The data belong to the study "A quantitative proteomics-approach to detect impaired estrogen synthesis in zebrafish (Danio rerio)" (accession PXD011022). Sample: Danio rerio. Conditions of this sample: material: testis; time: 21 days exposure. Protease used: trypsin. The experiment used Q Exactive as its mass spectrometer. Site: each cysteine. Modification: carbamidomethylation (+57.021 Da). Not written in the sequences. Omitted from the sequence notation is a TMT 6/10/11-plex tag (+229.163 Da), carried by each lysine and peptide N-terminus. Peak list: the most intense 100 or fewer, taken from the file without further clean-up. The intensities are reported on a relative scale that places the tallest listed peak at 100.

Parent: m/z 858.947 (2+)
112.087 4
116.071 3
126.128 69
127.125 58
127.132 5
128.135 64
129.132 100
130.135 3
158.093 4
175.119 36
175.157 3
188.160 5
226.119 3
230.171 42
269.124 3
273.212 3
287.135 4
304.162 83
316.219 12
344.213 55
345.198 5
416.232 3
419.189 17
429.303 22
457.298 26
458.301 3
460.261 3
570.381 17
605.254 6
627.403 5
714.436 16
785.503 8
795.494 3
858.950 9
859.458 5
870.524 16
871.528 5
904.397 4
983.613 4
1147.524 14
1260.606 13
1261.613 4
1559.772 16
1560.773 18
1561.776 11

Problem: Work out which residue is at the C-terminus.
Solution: Arginine (R)

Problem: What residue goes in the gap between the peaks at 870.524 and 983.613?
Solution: The residue mass of leucine or isoleucine (L/I) is 113.084, which matches the gap of 113.089.

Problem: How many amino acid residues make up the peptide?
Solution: 14 residues long.

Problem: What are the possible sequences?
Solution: NILGSVGIEADDER
Posterior probability: 99%
Other contenders: none in contention

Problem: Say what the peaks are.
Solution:
175.119	y(1)
304.162	y(2)
419.189	y(3)
605.254	y(5)
904.397	y(8)
1147.524	y(11)
1260.606	y(12)
344.213	b(1)
457.298	b(2)
570.381	b(3)
627.403	b(4)
714.436	b(5)
870.524	b(7)
983.613	b(8)
158.093	y(1)-NH3
287.135	y(2)-NH3
795.494	b(6)-H2O
316.219	a(1)
429.303	a(2)
858.950	precursor 2+
112.087	R-NH3 immonium
230.171	tag ion
126.128	tag reporter
127.125	tag reporter
127.132	tag reporter
128.135	tag reporter
129.132	tag reporter
130.135	tag reporter
458.301	b(2) 13C
859.458	precursor 2+ 13C
871.528	b(7) 13C
1261.613	y(12) 13C

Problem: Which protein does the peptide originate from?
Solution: Large ribosomal subunit protein P2 (rplp2a, Q6PBJ9), residues 25 to 38.

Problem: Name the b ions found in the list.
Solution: b1, b2, b3, b4, b5, b7 and b8.

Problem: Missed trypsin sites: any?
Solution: No site was missed.

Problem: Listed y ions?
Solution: y1, y2, y3, y5, y8, y11 and y12.